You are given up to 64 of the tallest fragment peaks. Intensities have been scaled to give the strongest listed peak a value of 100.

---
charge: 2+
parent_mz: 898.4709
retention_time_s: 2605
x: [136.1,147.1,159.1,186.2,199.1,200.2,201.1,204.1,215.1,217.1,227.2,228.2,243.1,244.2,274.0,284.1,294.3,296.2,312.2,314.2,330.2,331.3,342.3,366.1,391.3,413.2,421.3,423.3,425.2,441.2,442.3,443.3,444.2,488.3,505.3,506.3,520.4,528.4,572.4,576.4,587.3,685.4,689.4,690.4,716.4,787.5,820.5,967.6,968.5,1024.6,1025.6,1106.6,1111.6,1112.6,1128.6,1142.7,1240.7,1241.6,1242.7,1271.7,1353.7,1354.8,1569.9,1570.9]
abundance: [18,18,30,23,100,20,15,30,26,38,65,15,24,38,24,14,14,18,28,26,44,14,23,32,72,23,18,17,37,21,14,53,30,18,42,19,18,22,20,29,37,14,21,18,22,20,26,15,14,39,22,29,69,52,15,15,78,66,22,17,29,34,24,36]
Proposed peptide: ILSEIESGFMLANPFK
How sure: 99%
Could also be: -
Modifications: none
Elemental formula: C83H130N18O24S
Precursor error: +2.6 ppm
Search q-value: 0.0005
Protein match: Sodium channel protein type 7 subunit alpha (Scn7a, B1AYL1)
Organism: Mus musculus
Observed mass: 1794.927 Da
Order not shown by the fragments: none
Assignments:
y1	147.1
y2	294.3
y3	391.3
y4	505.3
y5	576.4
y6	689.4
y7	820.5
y8	967.6
y9	1024.6
y10	1111.6
y11	1240.7
y12	1353.7
y14	1569.9
b2	227.2
b3	314.2
b4	443.3
b6	685.4
y4-NH3	488.3
b3-H2O	296.2
b4-H2O	425.2
a2	199.1
a5	528.4
y4 13C	506.3
y9 13C	1025.6
y10 13C	1112.6
y11 13C	1241.6

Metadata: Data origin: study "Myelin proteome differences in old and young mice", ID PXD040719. The origin of the sample is Mus musculus. Sample details: strain: C57BL/6J; material: sciatic nerve myelin fraction (pooled nerves); extract: myelin isolated by sucrose gradient ultracentrifugation. Enzyme: trypsin. Run on Orbitrap Fusion Lumos, fragmented with HCD. Low-resolution MS/MS; allow 0.5 m/z on fragment masses.